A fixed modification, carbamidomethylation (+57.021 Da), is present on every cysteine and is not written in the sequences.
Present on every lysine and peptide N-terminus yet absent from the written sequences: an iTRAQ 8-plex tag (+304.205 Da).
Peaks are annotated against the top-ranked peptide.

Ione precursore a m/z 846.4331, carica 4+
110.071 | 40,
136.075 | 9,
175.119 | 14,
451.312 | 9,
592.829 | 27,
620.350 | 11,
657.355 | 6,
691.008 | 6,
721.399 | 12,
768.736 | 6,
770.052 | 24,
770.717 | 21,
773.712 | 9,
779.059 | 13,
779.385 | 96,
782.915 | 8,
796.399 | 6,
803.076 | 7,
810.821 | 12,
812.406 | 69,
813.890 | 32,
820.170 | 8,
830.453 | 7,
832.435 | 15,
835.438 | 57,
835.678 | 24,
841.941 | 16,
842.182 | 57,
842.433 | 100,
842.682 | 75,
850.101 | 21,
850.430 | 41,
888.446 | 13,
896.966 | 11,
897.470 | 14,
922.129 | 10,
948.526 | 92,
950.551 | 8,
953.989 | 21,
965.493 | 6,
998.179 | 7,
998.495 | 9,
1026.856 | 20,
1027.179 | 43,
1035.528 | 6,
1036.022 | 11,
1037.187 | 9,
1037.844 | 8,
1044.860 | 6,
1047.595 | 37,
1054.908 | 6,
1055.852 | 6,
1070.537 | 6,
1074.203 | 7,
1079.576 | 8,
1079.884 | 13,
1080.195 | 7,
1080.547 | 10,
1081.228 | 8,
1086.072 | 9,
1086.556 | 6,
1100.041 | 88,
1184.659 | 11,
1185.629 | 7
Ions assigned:
175.119,y(1) +R
620.350,y(5)
721.399,y(6) +T
835.438,y(7) +N
948.526,y(8) +L
1047.595,y(9) +V
1184.659,y(10) +H
592.829,y(10)^2
657.355,y(11)^2 +E
1080.547,b(9)
782.915,b(13)^2
896.966,b(15)^2 +VE
953.989,b(16)^2 +N
1035.528,b(17)^2 +Y
1100.041,b(18)^2 +E
779.385,b(19)^3 +H
812.406,b(20)^3 +V
850.101,b(21)^3 +L
1037.187,b(26)^3
841.941,precursor-H2O^4
842.182,precursor-NH3^4
110.071,imm. H
136.075,imm. Y
842.433,precursor-NH3^4 M+1
842.682,precursor-NH3^4 M+2
850.430,b(21)^3 M+1
897.470,b(15)^2 M+1
1036.022,b(17)^2 M+1
Potential peptides:
1. SSAASSGLDRVQTVENYEHVLNTFAQVR: 0.99
Modified residues: only the fixed ones
Elemental formula: C138[13C]7H232N43[15N]O49
Precursor error: -5.5 ppm
Matched intensity: 70%
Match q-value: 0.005
From protein: 2-dehydro-3-deoxy-phosphogluconate aldolase (PTTT1_LOCUS46419, A0A8J9XBQ2)
Position in protein: 22-49
Protein's organism: Phaeodactylum tricornutum
Termini: one end was not made by the enzyme
Stretches of unproven order: S1-D9, R10-T13, V14-E15, F24-Q26

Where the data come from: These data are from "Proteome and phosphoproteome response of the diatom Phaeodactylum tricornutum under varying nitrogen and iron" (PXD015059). The sample originates from Phaeodactylum tricornutum. Sample conditions: material: cells. Protein cleavage by trypsin. The measurements were made on LTQ Orbitrap Velos.